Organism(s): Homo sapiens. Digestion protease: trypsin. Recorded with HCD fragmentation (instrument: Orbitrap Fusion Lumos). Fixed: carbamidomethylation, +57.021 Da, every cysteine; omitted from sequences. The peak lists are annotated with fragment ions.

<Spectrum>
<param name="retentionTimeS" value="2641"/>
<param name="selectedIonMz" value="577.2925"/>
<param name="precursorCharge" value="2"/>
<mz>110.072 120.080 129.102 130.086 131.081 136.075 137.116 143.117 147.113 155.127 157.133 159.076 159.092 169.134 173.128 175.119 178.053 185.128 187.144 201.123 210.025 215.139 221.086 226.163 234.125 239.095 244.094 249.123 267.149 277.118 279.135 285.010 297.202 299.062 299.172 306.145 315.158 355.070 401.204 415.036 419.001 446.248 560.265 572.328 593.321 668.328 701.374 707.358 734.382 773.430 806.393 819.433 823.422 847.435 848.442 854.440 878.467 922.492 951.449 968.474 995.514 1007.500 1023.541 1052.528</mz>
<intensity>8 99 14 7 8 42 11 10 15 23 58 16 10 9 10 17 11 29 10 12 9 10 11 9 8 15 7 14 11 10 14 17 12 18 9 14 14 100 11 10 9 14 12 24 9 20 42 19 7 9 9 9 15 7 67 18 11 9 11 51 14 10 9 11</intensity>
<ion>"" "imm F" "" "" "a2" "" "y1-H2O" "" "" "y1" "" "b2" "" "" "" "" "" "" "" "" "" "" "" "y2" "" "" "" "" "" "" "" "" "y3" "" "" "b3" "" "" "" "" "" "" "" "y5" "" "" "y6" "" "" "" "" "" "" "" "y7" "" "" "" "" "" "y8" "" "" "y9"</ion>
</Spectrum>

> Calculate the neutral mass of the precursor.
Neutral mass = 2 × (m/z − 1.00728) = 1152.570 Da.

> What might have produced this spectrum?
TGFFEFQAAK[+8.0142] (confident, 99%)

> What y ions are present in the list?
y1, y2, y3, y5, y6, y7, y8 and y9.

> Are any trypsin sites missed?
Missed sites: 0.

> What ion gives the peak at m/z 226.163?
Peak m/z 226.163 -> y2: the last 2 residues (AK), charge 1+.